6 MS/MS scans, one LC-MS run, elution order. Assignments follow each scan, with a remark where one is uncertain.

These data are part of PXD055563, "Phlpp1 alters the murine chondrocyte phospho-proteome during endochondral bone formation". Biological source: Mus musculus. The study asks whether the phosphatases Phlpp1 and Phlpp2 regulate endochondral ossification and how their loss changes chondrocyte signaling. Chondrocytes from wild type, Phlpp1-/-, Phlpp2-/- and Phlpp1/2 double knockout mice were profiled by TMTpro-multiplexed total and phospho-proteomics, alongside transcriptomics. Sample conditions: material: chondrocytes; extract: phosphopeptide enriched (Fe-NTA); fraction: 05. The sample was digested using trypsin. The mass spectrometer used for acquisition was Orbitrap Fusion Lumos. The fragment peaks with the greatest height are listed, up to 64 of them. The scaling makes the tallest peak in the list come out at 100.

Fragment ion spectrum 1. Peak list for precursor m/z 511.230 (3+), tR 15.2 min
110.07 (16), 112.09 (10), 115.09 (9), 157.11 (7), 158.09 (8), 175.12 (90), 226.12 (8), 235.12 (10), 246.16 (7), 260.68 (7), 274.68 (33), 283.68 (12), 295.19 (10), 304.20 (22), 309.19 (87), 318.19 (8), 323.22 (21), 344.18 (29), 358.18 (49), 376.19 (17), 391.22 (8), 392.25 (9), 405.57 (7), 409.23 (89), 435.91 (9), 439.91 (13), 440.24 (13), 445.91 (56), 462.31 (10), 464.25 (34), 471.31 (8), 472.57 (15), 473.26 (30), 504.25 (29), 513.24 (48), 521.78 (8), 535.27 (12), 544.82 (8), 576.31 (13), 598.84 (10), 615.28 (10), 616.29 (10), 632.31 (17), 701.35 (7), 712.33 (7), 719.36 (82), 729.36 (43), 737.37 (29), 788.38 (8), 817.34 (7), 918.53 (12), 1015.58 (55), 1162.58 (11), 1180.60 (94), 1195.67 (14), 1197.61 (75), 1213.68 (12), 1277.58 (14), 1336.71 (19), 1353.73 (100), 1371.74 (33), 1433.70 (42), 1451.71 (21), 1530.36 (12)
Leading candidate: [TMTpro]-SRS[Phospho]PSGS[Phospho]PHR
Posterior probability: 0.99
Fragment assignments:
110.07 16 immonium H
112.09 10 immonium R-NH3
115.09 9 unknown
157.11 7 y1-H2O+
158.09 8 y1-NH3+
175.12 90 y1+
226.12 8 unknown
235.12 10 unknown
246.16 7 unknown
260.68 7 unknown
274.68 33 b2++
283.68 12 unknown
295.19 10 unknown
304.20 22 unknown
309.19 87 b3-H3PO4++
318.19 8 unknown
323.22 21 unknown
344.18 29 unknown
358.18 49 b3++
376.19 17 unknown
391.22 8 y3-H2O+
392.25 9 b1+
405.57 7 unknown
409.23 89 y3+
435.91 9 unknown
439.91 13 unknown
440.24 13 unknown
445.91 56 unknown
462.31 10 unknown
464.25 34 unknown
471.31 8 unknown
472.57 15 unknown
473.26 30 unknown
504.25 29 unknown
513.24 48 b7-H3PO4++
521.78 8 unknown
535.27 12 y5-H3PO4+
544.82 8 unknown
576.31 13 unknown
598.84 10 unknown
615.28 10 unknown
616.29 10 unknown
632.31 17 unknown
701.35 7 unknown
712.33 7 unknown
719.36 82 y7-H3PO4+
729.36 43 unknown
737.37 29 unknown
788.38 8 unknown
817.34 7 y7+
918.53 12 unknown
1015.58 55 unknown
1162.58 11 unknown
1180.60 94 unknown
1195.67 14 unknown
1197.61 75 unknown
1213.68 12 unknown
1277.58 14 unknown
1336.71 19 unknown
1353.73 100 unknown
1371.74 33 unknown
1433.70 42 unknown
1451.71 21 unknown
1530.36 12 unknown

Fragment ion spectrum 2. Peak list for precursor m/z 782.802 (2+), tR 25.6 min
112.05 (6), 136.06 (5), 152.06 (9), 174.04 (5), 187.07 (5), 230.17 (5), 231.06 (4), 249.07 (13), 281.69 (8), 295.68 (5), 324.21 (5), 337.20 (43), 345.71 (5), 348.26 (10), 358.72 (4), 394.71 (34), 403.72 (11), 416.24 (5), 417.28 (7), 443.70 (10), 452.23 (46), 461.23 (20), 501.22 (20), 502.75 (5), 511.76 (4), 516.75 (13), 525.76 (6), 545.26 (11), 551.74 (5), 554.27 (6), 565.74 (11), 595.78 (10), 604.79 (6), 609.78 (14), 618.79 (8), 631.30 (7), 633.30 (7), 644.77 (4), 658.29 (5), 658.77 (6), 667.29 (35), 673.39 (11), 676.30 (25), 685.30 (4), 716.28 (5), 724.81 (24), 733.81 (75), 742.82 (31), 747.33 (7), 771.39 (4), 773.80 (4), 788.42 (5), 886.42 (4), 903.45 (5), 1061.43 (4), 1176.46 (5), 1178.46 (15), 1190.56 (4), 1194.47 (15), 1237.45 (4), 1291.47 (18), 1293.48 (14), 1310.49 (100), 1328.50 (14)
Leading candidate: [TMTpro]-RET[Phospho]DDEGEDD
Posterior probability: 0.99
Fragment assignments:
112.05 6 unknown
136.06 5 unknown
152.06 9 unknown
174.04 5 unknown
187.07 5 unknown
230.17 5 unknown
231.06 4 y2-H2O+
249.07 13 y2+
281.69 8 unknown
295.68 5 unknown
324.21 5 unknown
337.20 43 unknown
345.71 5 unknown
348.26 10 unknown
358.72 4 unknown
394.71 34 unknown
403.72 11 unknown
416.24 5 unknown
417.28 7 unknown
443.70 10 unknown
452.23 46 b5-H3PO4++
461.23 20 unknown
501.22 20 b5++
502.75 5 unknown
511.76 4 unknown
516.75 13 b6-H3PO4++
525.76 6 unknown
545.26 11 b7-H3PO4++
551.74 5 unknown
554.27 6 unknown
565.74 11 b6++
595.78 10 unknown
604.79 6 unknown
609.78 14 b8-H3PO4++
618.79 8 unknown
631.30 7 unknown
633.30 7 unknown
644.77 4 unknown
658.29 5 unknown
658.77 6 b8++
667.29 35 b9-H3PO4++
673.39 11 b3-H3PO4+
676.30 25 unknown
685.30 4 unknown
716.28 5 b9++
724.81 24 unknown
733.81 75 precursor-H3PO4++
742.82 31 unknown
747.33 7 unknown
771.39 4 unknown
773.80 4 precursor-H2O++
788.42 5 b4-H3PO4+
886.42 4 unknown
903.45 5 b5-H3PO4+
1061.43 4 unknown
1176.46 5 unknown
1178.46 15 unknown
1190.56 4 unknown
1194.47 15 unknown
1237.45 4 unknown
1291.47 18 unknown
1293.48 14 unknown
1310.49 100 unknown
1328.50 14 unknown

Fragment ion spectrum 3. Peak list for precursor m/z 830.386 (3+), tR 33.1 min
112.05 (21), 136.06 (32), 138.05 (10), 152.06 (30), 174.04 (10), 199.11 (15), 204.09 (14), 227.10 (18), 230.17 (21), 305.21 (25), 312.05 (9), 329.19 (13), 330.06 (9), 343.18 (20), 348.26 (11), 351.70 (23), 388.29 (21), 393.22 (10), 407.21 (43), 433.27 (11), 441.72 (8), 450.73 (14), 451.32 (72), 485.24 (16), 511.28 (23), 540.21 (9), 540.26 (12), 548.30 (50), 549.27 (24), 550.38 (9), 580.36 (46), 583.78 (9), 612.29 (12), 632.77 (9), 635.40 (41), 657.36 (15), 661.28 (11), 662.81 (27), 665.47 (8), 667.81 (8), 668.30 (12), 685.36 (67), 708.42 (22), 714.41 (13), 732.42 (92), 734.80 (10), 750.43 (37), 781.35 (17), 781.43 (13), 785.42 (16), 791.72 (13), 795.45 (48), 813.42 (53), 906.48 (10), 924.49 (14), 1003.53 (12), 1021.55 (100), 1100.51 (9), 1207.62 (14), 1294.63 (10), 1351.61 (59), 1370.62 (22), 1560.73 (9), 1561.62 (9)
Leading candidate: [TMTpro]-QDHQSS[Phospho]QSGEPESQEK[TMTpro]
Posterior probability: 0.60
Competing matches: [TMTpro]-QDHQS[Phospho]SQSGEPESQEK[TMTpro], 0.35
The site of the modification is ambiguous.
Fragment assignments (first sequence):
112.05 21 unknown
136.06 32 unknown
138.05 10 unknown
152.06 30 unknown
174.04 10 unknown
199.11 15 int. EP-CO
204.09 14 unknown
227.10 18 int. EP
230.17 21 unknown
305.21 25 intact tag
312.05 9 unknown
329.19 13 unknown
330.06 9 unknown
343.18 20 b3++
348.26 11 unknown
351.70 23 unknown
388.29 21 unknown
393.22 10 unknown
407.21 43 b4++
433.27 11 b1+
441.72 8 b5-H2O++
450.73 14 b5++
451.32 72 y1+
485.24 16 b6-H3PO4++
511.28 23 y6++
540.21 9 unknown
540.26 12 unknown
548.30 50 b2+
549.27 24 b7-H3PO4++
550.38 9 unknown
580.36 46 y2+
583.78 9 unknown
612.29 12 unknown
632.77 9 b8-H2O++
635.40 41 unknown
657.36 15 a3+
661.28 11 b9-H2O++
662.81 27 unknown
665.47 8 unknown
667.81 8 unknown
668.30 12 unknown
685.36 67 b3+
708.42 22 y3+
714.41 13 unknown
732.42 92 unknown
734.80 10 b10++
750.43 37 unknown
781.35 17 unknown
781.43 13 unknown
785.42 16 a4+
791.72 13 unknown
795.45 48 y4+
813.42 53 b4+
906.48 10 y5-H2O+
924.49 14 y5+
1003.53 12 y6-H2O+
1021.55 100 y6+
1100.51 9 unknown
1207.62 14 y8+
1294.63 10 y9+
1351.61 59 unknown
1370.62 22 b10-H3PO4+
1560.73 9 unknown
1561.62 9 unknown

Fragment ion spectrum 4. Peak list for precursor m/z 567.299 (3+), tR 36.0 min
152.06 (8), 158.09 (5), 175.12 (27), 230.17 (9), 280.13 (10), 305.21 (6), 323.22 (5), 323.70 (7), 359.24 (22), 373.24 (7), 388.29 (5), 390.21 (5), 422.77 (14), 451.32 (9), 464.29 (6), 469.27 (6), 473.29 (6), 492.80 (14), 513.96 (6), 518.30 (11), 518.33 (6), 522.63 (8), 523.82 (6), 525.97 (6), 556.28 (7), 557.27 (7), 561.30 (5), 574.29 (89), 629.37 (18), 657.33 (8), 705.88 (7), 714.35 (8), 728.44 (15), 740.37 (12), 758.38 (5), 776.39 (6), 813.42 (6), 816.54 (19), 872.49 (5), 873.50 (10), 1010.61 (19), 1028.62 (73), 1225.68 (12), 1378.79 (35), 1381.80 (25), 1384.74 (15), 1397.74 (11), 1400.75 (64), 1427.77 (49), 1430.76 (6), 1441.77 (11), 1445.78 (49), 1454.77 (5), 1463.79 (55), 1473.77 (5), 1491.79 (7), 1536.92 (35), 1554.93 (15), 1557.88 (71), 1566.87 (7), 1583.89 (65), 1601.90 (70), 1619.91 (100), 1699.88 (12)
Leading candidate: [TMTpro]-RANVVTT[Phospho]PSTNR
Posterior probability: 0.90
Competing matches: [TMTpro]-RANVVT[Phospho]TPSTNR, 0.10
The site of the modification is ambiguous.
Fragment assignments (first sequence):
152.06 8 unknown
158.09 5 y1-NH3+
175.12 27 y1+
230.17 9 unknown
280.13 10 unknown
305.21 6 intact tag
323.22 5 unknown
323.70 7 b3++
359.24 22 unknown
373.24 7 b4++
388.29 5 unknown
390.21 5 y3+
422.77 14 b5++
451.32 9 unknown
464.29 6 b6-H2O++
469.27 6 unknown
473.29 6 b6++
492.80 14 unknown
513.96 6 unknown
518.30 11 unknown
518.33 6 unknown
522.63 8 unknown
523.82 6 unknown
525.97 6 unknown
556.28 7 y5-H2O+
557.27 7 y5-NH3+
561.30 5 precursor-H2O+++
574.29 89 y5+
629.37 18 b3-NH3+
657.33 8 y6-H3PO4+
705.88 7 unknown
714.35 8 unknown
728.44 15 b4-NH3+
740.37 12 unknown
758.38 5 y7-H3PO4+
776.39 6 unknown
813.42 6 unknown
816.54 19 unknown
872.49 5 unknown
873.50 10 unknown
1010.61 19 unknown
1028.62 73 b7-H3PO4+
1225.68 12 unknown
1378.79 35 unknown
1381.80 25 unknown
1384.74 15 unknown
1397.74 11 unknown
1400.75 64 unknown
1427.77 49 unknown
1430.76 6 unknown
1441.77 11 unknown
1445.78 49 unknown
1454.77 5 unknown
1463.79 55 unknown
1473.77 5 unknown
1491.79 7 unknown
1536.92 35 unknown
1554.93 15 unknown
1557.88 71 unknown
1566.87 7 unknown
1583.89 65 unknown
1601.90 70 unknown
1619.91 100 unknown
1699.88 12 precursor+

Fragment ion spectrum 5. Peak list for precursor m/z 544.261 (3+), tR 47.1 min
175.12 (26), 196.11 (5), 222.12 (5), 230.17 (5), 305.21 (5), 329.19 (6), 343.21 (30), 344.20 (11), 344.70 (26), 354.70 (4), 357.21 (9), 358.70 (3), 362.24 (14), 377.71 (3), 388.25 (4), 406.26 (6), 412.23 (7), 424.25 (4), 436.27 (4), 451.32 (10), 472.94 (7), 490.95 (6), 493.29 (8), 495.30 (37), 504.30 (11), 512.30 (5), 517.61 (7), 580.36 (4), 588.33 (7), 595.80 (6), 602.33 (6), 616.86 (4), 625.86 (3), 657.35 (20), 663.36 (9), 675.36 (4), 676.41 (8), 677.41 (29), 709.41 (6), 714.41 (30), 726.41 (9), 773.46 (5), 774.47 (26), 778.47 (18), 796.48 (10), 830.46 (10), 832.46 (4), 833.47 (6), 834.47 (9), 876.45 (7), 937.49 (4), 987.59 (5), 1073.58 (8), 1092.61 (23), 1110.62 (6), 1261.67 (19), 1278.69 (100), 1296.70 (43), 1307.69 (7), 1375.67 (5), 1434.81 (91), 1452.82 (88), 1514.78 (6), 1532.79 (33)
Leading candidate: [TMTpro]-GPES[Phospho]PLRS[Phospho]PAR
Posterior probability: 0.90
Fragment assignments:
175.12 26 y1+
196.11 5 unknown
222.12 5 unknown
230.17 5 unknown
305.21 5 intact tag
329.19 6 unknown
343.21 30 y3+
344.20 11 unknown
344.70 26 unknown
354.70 4 unknown
357.21 9 unknown
358.70 3 unknown
362.24 14 b1+
377.71 3 unknown
388.25 4 unknown
406.26 6 unknown
412.23 7 y4-H3PO4+
424.25 4 unknown
436.27 4 unknown
451.32 10 unknown
472.94 7 unknown
490.95 6 unknown
493.29 8 unknown
495.30 37 unknown
504.30 11 unknown
512.30 5 b7-H3PO4++
517.61 7 unknown
580.36 4 unknown
588.33 7 b3+
595.80 6 b8-H3PO4++
602.33 6 unknown
616.86 4 unknown
625.86 3 unknown
657.35 20 b4-H3PO4+
663.36 9 unknown
675.36 4 unknown
676.41 8 unknown
677.41 29 unknown
709.41 6 unknown
714.41 30 unknown
726.41 9 unknown
773.46 5 unknown
774.47 26 unknown
778.47 18 y7-H3PO4+
796.48 10 unknown
830.46 10 unknown
832.46 4 unknown
833.47 6 unknown
834.47 9 unknown
876.45 7 y7+
937.49 4 unknown
987.59 5 unknown
1073.58 8 unknown
1092.61 23 unknown
1110.62 6 unknown
1261.67 19 unknown
1278.69 100 unknown
1296.70 43 unknown
1307.69 7 unknown
1375.67 5 unknown
1434.81 91 unknown
1452.82 88 unknown
1514.78 6 unknown
1532.79 33 unknown

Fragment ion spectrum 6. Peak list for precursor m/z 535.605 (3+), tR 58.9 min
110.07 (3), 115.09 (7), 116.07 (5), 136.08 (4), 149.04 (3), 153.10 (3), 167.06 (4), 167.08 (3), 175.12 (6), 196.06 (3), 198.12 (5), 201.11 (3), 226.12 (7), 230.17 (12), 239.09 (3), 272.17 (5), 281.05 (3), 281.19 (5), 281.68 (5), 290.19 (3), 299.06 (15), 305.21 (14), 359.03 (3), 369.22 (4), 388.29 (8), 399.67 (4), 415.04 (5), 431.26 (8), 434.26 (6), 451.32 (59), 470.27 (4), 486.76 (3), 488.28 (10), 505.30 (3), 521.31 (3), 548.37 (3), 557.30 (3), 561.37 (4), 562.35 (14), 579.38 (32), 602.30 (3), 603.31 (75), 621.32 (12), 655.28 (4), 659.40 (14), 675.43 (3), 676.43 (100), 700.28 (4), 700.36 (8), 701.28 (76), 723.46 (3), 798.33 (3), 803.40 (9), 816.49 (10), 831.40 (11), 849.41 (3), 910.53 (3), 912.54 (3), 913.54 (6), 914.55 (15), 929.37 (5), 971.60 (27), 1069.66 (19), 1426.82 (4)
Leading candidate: [TMTpro]-GS[Phospho]GDPMPQK[TMTpro]
Posterior probability: 0.99
Fragment assignments:
110.07 3 unknown
115.09 7 unknown
116.07 5 unknown
136.08 4 unknown
149.04 3 unknown
153.10 3 unknown
167.06 4 unknown
167.08 3 unknown
175.12 6 unknown
196.06 3 unknown
198.12 5 int. PQ-CO
201.11 3 unknown
226.12 7 int. PQ
230.17 12 unknown
239.09 3 unknown
272.17 5 unknown
281.05 3 unknown
281.19 5 unknown
281.68 5 y2-NH3++
290.19 3 y2++
299.06 15 unknown
305.21 14 intact tag
359.03 3 unknown
369.22 4 unknown
388.29 8 unknown
399.67 4 unknown
415.04 5 unknown
431.26 8 b2-H3PO4+
434.26 6 unknown
451.32 59 y1+
470.27 4 unknown
486.76 3 unknown
488.28 10 b3-H3PO4+
505.30 3 unknown
521.31 3 unknown
548.37 3 unknown
557.30 3 unknown
561.37 4 y2-H2O+
562.35 14 y2-NH3+
579.38 32 y2+
602.30 3 unknown
603.31 75 b4-H3PO4+
621.32 12 unknown
655.28 4 unknown
659.40 14 y3-NH3+
675.43 3 unknown
676.43 100 y3+
700.28 4 unknown
700.36 8 b5-H3PO4+
701.28 76 b4+
723.46 3 unknown
798.33 3 b5+
803.40 9 unknown
816.49 10 unknown
831.40 11 b6-H3PO4+
849.41 3 unknown
910.53 3 unknown
912.54 3 unknown
913.54 6 unknown
914.55 15 unknown
929.37 5 b6+
971.60 27 unknown
1069.66 19 unknown
1426.82 4 unknown